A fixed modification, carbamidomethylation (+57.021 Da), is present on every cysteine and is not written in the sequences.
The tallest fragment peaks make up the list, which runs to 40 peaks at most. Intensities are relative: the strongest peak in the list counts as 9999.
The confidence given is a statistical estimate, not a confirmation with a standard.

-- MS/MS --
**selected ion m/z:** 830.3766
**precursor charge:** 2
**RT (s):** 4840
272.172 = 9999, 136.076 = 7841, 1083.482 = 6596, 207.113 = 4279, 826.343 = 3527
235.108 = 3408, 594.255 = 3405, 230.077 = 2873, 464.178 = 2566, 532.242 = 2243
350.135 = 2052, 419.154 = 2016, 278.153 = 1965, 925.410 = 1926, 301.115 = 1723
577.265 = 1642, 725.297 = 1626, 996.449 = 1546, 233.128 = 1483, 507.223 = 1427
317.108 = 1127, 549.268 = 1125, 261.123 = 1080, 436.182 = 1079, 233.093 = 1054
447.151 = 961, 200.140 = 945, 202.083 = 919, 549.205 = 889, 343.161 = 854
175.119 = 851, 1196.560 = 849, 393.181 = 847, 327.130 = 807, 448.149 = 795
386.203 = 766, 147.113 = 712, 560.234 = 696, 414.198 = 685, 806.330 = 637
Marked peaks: y1 147.113, y2 278.153, y3 393.181, y4 507.223, y5 594.255, y6 725.297, y7 826.343, y8 925.410, y9 996.449, y10 1083.482, y11 1196.560, b2 235.108, b3 350.135, b4 464.178, b5 577.265, b4-NH3 447.151, b5-NH3 560.234, a2 207.113, a4 436.182, a5 549.268, internal-SN 202.083, internal-DN 230.077, internal-TM 233.093, internal-ADN 301.115, internal-SND 317.108, internal-DNI 343.161, internal-NISA 386.203, internal-ADNI 414.198, internal-MSND 448.149, imm(Y) 136.076
Peptide matches:
  YADNISAVTMSNDMK - 0.99
Modified residues: none | Chemical formula: C68H110N18O26S2 | Calculated monoisotopic mass: 1658.7280 Da | Precursor error: +6.4 ppm | Explained intensity: 74% | Backbone bonds with an ion: 13 of 14 | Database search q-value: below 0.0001 | Protein match: Ion transport domain-containing protein (CHLRE_10g434600v5, A0A2K3DA34) | Location: 398-412 | Observed mass: 1658.739 Da | Order taken from the database: Y1-A2

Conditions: The sample under study is from Chlamydomonas reinhardtii. Conditions of this sample: strain: 21gr (CC-1690, mt+); genotype: wild type; material: cilia. Proteins were proteolysed with trypsin. Recorded with HCD fragmentation (instrument: Q Exactive HF).